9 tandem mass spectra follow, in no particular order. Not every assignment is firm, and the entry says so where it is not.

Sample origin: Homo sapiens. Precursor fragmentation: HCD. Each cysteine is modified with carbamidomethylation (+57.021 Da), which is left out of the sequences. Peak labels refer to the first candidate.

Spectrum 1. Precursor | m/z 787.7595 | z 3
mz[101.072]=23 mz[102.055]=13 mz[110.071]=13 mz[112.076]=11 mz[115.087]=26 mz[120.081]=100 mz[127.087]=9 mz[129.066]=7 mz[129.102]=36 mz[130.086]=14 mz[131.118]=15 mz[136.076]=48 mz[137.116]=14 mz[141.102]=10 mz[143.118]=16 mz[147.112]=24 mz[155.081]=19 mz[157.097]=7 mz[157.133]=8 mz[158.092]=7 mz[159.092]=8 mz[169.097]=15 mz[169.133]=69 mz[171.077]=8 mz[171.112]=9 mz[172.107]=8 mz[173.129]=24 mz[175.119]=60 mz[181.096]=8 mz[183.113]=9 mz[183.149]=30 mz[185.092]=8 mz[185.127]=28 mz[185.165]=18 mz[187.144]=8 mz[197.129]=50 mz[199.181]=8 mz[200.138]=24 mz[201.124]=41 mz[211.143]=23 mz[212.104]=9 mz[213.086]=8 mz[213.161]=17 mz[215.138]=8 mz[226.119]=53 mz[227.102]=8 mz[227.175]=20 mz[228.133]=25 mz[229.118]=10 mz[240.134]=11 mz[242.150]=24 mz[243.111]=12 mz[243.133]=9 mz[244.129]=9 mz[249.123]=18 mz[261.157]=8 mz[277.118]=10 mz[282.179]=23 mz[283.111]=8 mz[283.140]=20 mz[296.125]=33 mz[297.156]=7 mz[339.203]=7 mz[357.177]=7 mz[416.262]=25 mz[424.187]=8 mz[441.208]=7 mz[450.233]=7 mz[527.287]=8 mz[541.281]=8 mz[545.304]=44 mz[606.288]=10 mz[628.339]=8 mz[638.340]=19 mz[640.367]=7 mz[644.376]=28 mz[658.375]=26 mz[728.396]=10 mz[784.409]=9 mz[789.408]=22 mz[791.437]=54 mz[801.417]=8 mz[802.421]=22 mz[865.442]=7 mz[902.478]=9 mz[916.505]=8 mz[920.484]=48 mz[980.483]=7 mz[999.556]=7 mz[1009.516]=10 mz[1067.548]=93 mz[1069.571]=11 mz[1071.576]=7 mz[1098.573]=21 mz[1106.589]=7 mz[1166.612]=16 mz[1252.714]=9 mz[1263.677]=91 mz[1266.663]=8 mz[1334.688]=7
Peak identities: 101.072 -> Imm-Q, 102.055 -> Imm-E, 120.081 -> Imm-F, 158.092 -> y1-NH3, 175.119 -> y1, 226.119 -> b2-H2O, 227.102 -> b2-NH3, 244.129 -> b2, 283.140 -> int. GPQ, 297.156 -> int. PQA, 357.177 -> int. VEQ, 416.262 -> y3, 424.187 -> int. FEF, 527.287 -> b5-H2O, 541.281 -> b11-NH3²⁺, 545.304 -> y4, 640.367 -> b6-H2O, 644.376 -> y5, 658.375 -> b6, 784.409 -> b8-H2O, 791.437 -> y6, 802.421 -> b8, 902.478 -> y7-H2O, 920.484 -> y7, 1009.516 -> b10-H2O, 1067.548 -> y8, 1098.573 -> b11, 1166.612 -> y9, 1263.677 -> y10, 1334.688 -> y11
Potential peptides: {"KDTVTISGPQAPVFEFVEQLR": "99%"}
Calculated monoisotopic mass: 2360.2376 Da; Source protein: Fatty acid synthase (FASN, P49327); Order taken from the database: K1-D2, T3-I6, S7-G8, P9-Q10, Q19-L20

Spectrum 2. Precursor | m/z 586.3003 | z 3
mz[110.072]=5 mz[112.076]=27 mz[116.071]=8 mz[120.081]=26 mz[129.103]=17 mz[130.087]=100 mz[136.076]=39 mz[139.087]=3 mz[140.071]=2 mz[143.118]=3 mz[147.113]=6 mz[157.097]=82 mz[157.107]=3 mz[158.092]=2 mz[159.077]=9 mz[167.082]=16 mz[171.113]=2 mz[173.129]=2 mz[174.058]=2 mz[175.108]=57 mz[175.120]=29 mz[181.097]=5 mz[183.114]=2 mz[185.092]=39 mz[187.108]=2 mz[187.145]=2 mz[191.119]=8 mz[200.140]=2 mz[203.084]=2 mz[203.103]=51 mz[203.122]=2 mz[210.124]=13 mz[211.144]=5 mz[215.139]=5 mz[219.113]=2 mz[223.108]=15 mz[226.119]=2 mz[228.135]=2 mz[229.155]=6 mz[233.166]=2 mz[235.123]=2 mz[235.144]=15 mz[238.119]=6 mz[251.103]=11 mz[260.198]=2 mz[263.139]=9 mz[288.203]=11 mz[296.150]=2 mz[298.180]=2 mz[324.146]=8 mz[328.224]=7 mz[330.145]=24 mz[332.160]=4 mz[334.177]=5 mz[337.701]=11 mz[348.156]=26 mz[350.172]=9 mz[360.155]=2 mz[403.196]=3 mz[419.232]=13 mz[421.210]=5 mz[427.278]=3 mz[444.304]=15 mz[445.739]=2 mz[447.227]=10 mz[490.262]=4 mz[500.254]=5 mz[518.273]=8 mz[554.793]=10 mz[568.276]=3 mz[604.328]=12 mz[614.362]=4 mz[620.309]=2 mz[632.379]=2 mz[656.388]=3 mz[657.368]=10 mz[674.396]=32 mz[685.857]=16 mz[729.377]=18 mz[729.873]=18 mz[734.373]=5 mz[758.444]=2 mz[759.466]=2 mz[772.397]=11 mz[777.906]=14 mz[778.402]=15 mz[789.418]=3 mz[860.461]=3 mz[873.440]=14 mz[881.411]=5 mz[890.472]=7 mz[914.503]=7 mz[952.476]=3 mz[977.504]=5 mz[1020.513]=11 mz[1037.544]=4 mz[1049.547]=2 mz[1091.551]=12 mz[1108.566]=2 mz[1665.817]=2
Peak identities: 120.081 -> Imm-F, 136.076 -> Imm-Y, 157.097 -> y2-H2O, 175.108 -> y2, 185.092 -> b2-H2O, 203.103 -> b2, 337.701 -> y6²⁺, 419.232 -> int. VAFT, 427.278 -> y4-NH3, 444.304 -> y4, 445.739 -> y8²⁺, 447.227 -> int. PSYV, 554.793 -> y10²⁺, 604.328 -> y11²⁺, 656.388 -> y6-H2O, 657.368 -> y6-NH3, 674.396 -> y6, 685.857 -> y12²⁺, 729.377 -> y13²⁺, 729.873 -> y13²⁺+i, 772.397 -> y7-NH3, 777.906 -> y14²⁺, 778.402 -> y14²⁺+i, 789.418 -> y7, 873.440 -> y8-NH3, 890.472 -> y8, 1020.513 -> y9-NH3, 1037.544 -> y9, 1091.551 -> y10-NH3, 1108.566 -> y10
Potential peptides: {"TTPSYVAFTDTERLVG": "99%"}
Calculated monoisotopic mass: 1755.8679 Da; Order taken from the database: T11-E12, R13-L14, V15-G16

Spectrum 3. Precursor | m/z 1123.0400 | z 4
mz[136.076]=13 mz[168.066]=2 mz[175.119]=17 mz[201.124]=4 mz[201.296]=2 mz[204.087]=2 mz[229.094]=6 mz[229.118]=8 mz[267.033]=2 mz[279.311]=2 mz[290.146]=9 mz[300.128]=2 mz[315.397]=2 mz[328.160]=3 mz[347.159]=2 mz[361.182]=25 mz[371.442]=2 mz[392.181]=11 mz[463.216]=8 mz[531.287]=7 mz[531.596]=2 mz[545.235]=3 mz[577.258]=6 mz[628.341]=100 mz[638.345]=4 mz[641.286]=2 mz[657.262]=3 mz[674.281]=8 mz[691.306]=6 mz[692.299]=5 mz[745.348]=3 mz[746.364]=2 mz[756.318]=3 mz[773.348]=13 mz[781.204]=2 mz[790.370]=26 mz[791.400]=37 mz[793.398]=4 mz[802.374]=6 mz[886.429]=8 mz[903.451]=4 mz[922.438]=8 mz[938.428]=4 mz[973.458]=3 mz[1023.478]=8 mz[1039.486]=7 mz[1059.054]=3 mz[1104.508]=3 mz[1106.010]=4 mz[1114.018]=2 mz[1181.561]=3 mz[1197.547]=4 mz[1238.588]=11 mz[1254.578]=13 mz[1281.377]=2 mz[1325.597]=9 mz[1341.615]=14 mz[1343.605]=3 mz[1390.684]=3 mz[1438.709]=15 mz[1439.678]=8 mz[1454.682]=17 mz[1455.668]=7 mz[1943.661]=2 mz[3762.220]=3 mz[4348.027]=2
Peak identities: 136.076 -> Imm-Y, 175.119 -> y1, 201.124 -> int. SI, 229.094 -> int. NN, 229.118 -> int. DI, 290.146 -> y2, 300.128 -> int. ANN, 328.160 -> int. NNV, 361.182 -> y3, 392.181 -> int. DLY, 463.216 -> int. DLYA, 531.287 -> y5, 628.341 -> y6, 791.400 -> y7, 922.438 -> y8, 1023.478 -> y9, 1106.010 -> y21-NH3²⁺, 1181.561 -> y11, 1238.588 -> y12, 1325.597 -> y13, 1438.709 -> y14
Potential peptides: {"[Carbamyl]-IHETTYNSIMKCDIDIRKDLYANNVLSGGTTMYPGIADR": "90%"}
Calculated monoisotopic mass: 4488.1512 Da; Order taken from the database: I1-V25, G29-T30, G35-I36

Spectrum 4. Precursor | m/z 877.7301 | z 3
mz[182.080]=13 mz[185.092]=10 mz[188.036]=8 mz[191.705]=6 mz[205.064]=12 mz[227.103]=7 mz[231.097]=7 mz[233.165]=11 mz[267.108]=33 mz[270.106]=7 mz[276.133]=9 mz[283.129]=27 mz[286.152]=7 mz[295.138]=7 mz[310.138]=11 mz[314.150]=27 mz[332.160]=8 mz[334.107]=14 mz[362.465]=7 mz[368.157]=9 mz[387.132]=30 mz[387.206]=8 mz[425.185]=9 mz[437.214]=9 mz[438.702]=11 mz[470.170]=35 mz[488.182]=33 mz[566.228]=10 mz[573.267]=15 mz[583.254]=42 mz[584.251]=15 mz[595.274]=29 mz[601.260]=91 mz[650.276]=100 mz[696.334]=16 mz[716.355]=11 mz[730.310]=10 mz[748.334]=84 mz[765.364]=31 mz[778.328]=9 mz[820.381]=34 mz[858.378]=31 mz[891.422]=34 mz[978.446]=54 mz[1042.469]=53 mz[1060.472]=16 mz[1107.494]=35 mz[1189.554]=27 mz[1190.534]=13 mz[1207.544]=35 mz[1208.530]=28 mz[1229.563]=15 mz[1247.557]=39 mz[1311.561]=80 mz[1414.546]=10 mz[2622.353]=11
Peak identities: 182.080 -> y1, 185.092 -> int. PS, 205.064 -> int. GM[Oxidation], 227.103 -> int. PE, 231.097 -> int. ET, 267.108 -> int. HE, 276.133 -> int. FQ, 283.129 -> y2, 314.150 -> int. PSF-H2O, 332.160 -> int. PSF, 334.107 -> int. GM[Oxidation]E, 368.157 -> int. HET, 387.132 -> b3, 437.214 -> y8-H2O²⁺, 470.170 -> b4-H2O, 488.182 -> b4, 573.267 -> a5, 583.254 -> b5-H2O, 601.260 -> b5, 650.276 -> y5, 716.355 -> int. PETLFQ, 730.310 -> b6-H2O, 748.334 -> b6, 820.381 -> y7, 858.378 -> b7-H2O, 891.422 -> y8, 978.446 -> y9, 1042.469 -> b9-H2O, 1060.472 -> b9, 1107.494 -> y10, 1190.534 -> b10-NH3, 1207.544 -> b10, 1247.557 -> y12-CH4SO, 1311.561 -> y12
Potential peptides: {"CPETLFQPSFIGM[Oxidation]ESAGIHETTY": "99%"}
Calculated monoisotopic mass: 2630.1669 Da; Order taken from the database: C1-E3, Q7-S9, G12-M13, G17-I18, H19-T21

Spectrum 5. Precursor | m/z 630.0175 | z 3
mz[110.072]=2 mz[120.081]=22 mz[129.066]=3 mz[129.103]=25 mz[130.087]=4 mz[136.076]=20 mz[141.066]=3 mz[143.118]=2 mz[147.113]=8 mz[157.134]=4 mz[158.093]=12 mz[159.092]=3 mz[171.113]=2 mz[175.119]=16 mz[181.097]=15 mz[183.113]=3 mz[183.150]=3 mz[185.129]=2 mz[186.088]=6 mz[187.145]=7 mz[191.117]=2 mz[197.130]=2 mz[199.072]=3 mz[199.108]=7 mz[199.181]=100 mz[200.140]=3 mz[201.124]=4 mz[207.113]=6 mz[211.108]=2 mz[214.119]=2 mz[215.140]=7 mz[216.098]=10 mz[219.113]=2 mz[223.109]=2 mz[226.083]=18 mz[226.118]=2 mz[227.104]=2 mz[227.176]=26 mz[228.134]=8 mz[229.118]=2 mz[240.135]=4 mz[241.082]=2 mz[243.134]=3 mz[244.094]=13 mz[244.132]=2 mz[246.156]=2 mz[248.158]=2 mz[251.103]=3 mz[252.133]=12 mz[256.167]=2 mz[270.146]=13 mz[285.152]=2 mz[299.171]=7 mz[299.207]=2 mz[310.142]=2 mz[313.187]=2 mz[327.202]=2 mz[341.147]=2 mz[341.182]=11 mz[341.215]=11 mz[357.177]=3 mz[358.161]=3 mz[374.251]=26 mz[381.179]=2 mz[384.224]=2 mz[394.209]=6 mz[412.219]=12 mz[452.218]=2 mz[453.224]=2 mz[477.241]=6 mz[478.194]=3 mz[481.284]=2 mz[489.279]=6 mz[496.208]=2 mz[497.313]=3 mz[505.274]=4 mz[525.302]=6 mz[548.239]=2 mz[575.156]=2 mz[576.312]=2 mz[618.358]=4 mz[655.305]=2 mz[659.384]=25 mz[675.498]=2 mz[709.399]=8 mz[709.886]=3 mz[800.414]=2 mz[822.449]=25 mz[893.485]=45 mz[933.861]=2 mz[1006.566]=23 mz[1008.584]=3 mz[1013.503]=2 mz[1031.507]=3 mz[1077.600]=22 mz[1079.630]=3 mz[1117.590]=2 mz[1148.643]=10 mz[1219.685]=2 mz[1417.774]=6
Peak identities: 136.076 -> Imm-Y, 199.181 -> a2, 214.119 -> int. AAA, 227.176 -> b2, 252.133 -> int. PTA-H2O, 256.167 -> int. AAI, 270.146 -> int. PTA, 327.202 -> int. AAAI, 341.182 -> int. PTAA, 358.161 -> int. IN[Deamidated]E, 412.219 -> int. PTAAA, 525.302 -> int. PTAAAI, 709.399 -> y14²⁺, 822.449 -> y16-H2O²⁺, 1219.685 -> y12
Potential peptides: {"IIN[Deamidated]EPTAAAIAYGLDKKV": "40%", "IINEPTAAAIAYGLDKKV selected as M+1": "10%"}
Deamidation and a 13C precursor both add about 1 Da.

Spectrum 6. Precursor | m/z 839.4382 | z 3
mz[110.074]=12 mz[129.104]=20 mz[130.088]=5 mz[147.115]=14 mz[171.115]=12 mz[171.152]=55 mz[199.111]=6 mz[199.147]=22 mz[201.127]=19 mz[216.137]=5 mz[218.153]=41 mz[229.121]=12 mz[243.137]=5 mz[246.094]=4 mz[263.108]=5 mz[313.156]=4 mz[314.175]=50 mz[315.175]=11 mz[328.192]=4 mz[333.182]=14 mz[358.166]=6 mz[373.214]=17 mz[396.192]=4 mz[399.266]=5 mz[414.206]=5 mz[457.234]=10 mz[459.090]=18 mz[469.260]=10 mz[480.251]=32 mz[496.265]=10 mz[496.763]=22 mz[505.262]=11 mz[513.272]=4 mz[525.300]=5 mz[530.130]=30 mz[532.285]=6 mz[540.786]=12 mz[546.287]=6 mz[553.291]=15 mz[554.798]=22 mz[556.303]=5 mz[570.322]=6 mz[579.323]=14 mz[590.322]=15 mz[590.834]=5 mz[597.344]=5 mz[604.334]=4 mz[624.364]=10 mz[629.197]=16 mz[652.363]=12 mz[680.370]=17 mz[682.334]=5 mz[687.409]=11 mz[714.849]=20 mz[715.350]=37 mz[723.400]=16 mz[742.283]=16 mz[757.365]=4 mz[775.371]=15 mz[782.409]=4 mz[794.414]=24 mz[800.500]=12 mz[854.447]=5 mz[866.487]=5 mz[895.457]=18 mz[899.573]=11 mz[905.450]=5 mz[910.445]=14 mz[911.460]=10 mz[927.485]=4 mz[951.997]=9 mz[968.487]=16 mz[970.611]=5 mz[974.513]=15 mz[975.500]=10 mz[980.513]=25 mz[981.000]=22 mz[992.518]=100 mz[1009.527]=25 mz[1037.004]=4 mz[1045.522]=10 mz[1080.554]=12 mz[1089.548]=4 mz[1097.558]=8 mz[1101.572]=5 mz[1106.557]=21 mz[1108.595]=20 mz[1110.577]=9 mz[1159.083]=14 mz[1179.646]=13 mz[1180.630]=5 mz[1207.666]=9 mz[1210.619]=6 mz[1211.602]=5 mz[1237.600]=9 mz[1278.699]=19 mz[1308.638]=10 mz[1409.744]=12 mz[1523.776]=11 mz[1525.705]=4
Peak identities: 129.104 -> y1-H2O, 130.088 -> y1-NH3, 147.115 -> y1, 201.127 -> y2-NH3, 218.153 -> y2, 313.156 -> int. NPT, 315.175 -> y3-H2O, 333.182 -> y3, 414.206 -> int. PTNT, 480.251 -> y4, 496.763 -> y9²⁺, 513.272 -> int. PTNTV, 579.323 -> y5, 597.344 -> b5, 680.370 -> y6, 794.414 -> y7, 895.457 -> y8, 974.513 -> y9-H2O, 975.500 -> y9-NH3, 992.518 -> y9, 1089.548 -> y10-NH3, 1106.557 -> y10, 1237.600 -> y11, 1308.638 -> y12
Potential peptides: {"[Acetyl]-RLIGDAAKNQVAMNPTNTVFDAK": "99%"}
Calculated monoisotopic mass: 2515.2853 Da; Source protein: Heat shock cognate 71 kDa protein (HSPA8, P11142); Order taken from the database: R1-D5, A6-V11

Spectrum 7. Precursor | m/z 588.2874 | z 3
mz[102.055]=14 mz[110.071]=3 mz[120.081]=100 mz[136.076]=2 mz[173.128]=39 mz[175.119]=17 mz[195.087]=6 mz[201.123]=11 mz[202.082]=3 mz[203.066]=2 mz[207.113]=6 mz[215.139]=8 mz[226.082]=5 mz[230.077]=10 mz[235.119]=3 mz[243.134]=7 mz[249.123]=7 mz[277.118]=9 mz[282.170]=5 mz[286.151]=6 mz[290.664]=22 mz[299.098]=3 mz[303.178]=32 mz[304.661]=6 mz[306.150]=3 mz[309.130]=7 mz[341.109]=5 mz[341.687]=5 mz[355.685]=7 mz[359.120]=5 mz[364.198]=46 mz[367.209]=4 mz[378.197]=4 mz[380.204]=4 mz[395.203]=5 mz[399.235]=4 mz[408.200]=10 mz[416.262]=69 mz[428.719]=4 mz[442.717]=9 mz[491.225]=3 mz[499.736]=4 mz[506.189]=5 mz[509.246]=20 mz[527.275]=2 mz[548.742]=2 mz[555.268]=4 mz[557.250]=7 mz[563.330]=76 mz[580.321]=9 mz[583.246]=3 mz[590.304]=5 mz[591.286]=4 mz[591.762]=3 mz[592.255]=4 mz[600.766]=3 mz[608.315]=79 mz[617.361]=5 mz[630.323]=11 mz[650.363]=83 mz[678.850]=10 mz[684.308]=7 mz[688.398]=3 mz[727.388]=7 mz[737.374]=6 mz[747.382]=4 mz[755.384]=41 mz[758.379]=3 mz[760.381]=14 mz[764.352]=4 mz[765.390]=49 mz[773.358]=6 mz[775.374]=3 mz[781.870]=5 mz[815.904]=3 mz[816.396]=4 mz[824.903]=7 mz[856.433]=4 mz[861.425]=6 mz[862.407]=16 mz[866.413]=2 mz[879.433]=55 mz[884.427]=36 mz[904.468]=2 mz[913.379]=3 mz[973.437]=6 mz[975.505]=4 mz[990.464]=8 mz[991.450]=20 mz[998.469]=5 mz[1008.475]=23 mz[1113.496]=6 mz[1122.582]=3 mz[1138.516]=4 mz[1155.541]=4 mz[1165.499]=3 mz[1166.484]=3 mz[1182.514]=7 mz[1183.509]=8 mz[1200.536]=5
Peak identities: 102.055 -> Imm-E, 110.071 -> Imm-H, 120.081 -> Imm-F, 173.128 -> a2, 175.119 -> y1, 195.087 -> int. GH, 201.123 -> b2, 202.082 -> int. ND-CO, 203.066 -> int. DS, 230.077 -> int. ND, 249.123 -> int. FE-CO, 277.118 -> int. FE, 282.170 -> y4²⁺, 286.151 -> y2-NH3, 303.178 -> y2, 304.661 -> b6²⁺, 309.130 -> int. GHN, 341.109 -> int. END-H2O, 359.120 -> int. END, 367.209 -> a4, 378.197 -> b7²⁺, 395.203 -> b4, 399.235 -> y3-NH3, 408.200 -> int. GHNV, 416.262 -> y3, 442.717 -> b8²⁺, 491.225 -> b9-NH3²⁺, 499.736 -> b9²⁺, 506.189 -> int. FEND, 509.246 -> b5, 548.742 -> b10-NH3²⁺, 557.250 -> b10²⁺, 563.330 -> y4, 580.321 -> a6, 590.304 -> b6-H2O, 591.286 -> b6-NH3, 591.762 -> b11-H2O²⁺, 592.255 -> b11-NH3²⁺, 600.766 -> b11²⁺, 608.315 -> b6, 650.363 -> y5, 727.388 -> a7, 737.374 -> b7-H2O, 747.382 -> y6-H2O, 755.384 -> b7, 765.390 -> y6, 773.358 -> y13-NH3²⁺, 781.870 -> y13²⁺, 856.433 -> a8, 861.425 -> y7-H2O, 862.407 -> y7-NH3, 866.413 -> b8-H2O, 879.433 -> y7, 884.427 -> b8, 990.464 -> y8-H2O, 991.450 -> y8-NH3, 998.469 -> b9, 1008.475 -> y8, 1113.496 -> b10, 1138.516 -> y9-NH3, 1155.541 -> y9, 1182.514 -> b11-H2O, 1183.509 -> b11-NH3, 1200.536 -> b11
Potential peptides: {"SLGHNVFENDSFLQR": "99%"}
Calculated monoisotopic mass: 1761.8434 Da; Source protein: UDP-glucuronosyltransferase 1A1 (UGT1A1, P22309); Order taken from the database: S1-L2, G3-H4

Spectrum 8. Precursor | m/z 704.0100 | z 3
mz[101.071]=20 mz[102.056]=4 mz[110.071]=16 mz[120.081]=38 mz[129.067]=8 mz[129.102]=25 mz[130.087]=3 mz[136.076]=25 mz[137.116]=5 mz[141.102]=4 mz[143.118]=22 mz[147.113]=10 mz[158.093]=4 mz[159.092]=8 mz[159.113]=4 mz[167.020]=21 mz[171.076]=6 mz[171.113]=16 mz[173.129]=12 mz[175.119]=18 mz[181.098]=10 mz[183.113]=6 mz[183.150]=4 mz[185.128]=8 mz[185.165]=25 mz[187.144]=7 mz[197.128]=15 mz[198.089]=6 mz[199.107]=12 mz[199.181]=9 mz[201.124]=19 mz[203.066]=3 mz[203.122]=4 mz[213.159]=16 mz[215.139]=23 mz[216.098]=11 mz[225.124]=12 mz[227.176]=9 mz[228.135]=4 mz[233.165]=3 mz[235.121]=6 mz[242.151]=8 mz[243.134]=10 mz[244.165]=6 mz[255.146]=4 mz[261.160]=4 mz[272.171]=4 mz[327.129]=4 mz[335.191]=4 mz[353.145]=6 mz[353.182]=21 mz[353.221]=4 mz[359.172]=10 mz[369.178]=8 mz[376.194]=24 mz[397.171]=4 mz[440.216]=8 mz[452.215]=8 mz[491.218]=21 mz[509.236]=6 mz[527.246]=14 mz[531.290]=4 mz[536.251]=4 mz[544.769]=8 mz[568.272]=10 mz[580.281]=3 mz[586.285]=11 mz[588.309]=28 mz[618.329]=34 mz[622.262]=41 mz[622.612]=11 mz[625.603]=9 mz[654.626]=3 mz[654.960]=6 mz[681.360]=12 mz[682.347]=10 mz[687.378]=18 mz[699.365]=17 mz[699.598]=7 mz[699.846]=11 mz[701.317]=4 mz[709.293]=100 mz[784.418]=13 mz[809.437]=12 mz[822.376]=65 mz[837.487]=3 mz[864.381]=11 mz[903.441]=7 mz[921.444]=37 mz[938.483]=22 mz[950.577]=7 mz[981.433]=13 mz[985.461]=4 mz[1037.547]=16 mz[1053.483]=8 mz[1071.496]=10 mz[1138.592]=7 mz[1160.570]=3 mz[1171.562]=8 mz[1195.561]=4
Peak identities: 101.071 -> Imm-Q, 102.056 -> a1, 158.093 -> y1-NH3, 175.119 -> y1, 215.139 -> a2, 225.124 -> b2-H2O, 243.134 -> b2, 353.182 -> b3-H2O, 376.194 -> y3, 440.216 -> b4-H2O, 491.218 -> y4, 568.272 -> b5-H2O, 580.281 -> y16³⁺, 586.285 -> b5, 622.262 -> y5, 681.360 -> b6-H2O, 682.347 -> b6-NH3, 699.365 -> b6, 709.293 -> y6, 822.376 -> y7, 903.441 -> y8-H2O, 921.444 -> y8, 1071.496 -> b10-H2O
Potential peptides: {"ELQSQISDTSVVLSMDNSR selected as M+1": "90%"}
Calculated monoisotopic mass: 2108.0056 Da; Order taken from the database: E1-L2, S4-Q5, S7-V11, N17-S18

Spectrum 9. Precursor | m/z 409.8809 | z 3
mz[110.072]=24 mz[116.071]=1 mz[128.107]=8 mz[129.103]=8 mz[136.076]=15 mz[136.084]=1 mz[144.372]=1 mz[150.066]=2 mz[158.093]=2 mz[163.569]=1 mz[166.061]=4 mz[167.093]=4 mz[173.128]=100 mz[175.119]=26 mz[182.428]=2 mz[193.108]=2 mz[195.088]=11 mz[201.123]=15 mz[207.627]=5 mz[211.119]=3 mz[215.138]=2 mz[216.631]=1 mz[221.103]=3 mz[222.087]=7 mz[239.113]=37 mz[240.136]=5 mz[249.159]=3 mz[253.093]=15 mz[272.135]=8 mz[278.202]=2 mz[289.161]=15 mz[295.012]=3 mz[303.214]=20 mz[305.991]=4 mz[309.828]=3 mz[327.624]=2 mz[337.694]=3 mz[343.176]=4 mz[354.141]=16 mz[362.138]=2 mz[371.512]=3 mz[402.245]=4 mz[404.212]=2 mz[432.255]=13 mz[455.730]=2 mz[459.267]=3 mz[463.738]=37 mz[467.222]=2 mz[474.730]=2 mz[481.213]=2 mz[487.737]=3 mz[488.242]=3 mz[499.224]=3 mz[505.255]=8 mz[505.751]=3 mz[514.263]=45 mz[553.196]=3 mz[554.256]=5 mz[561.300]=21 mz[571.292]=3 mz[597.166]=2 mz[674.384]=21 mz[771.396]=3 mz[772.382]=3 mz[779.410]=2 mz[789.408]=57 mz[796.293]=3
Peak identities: 110.072 -> Imm-H, 173.128 -> a2, 201.123 -> b2, 207.627 -> y4-H2O²⁺, 211.119 -> b4-H2O²⁺, 216.631 -> y4²⁺, 337.694 -> y6²⁺, 343.176 -> y9³⁺, 404.212 -> parent-NH3³⁺, 432.255 -> y4, 463.738 -> y8²⁺, 505.255 -> y9-H2O²⁺, 505.751 -> y9-NH3²⁺, 514.263 -> y9²⁺, 561.300 -> y5, 674.384 -> y6, 771.396 -> y7-H2O, 772.382 -> y7-NH3, 789.408 -> y7
Potential peptides: {"SITHDIEEKGV": "85%"}
Calculated monoisotopic mass: 1226.6143 Da; Source protein: Septin-9 (SEPTIN9, Q9UHD8); Order taken from the database: S1-I2, E8-V11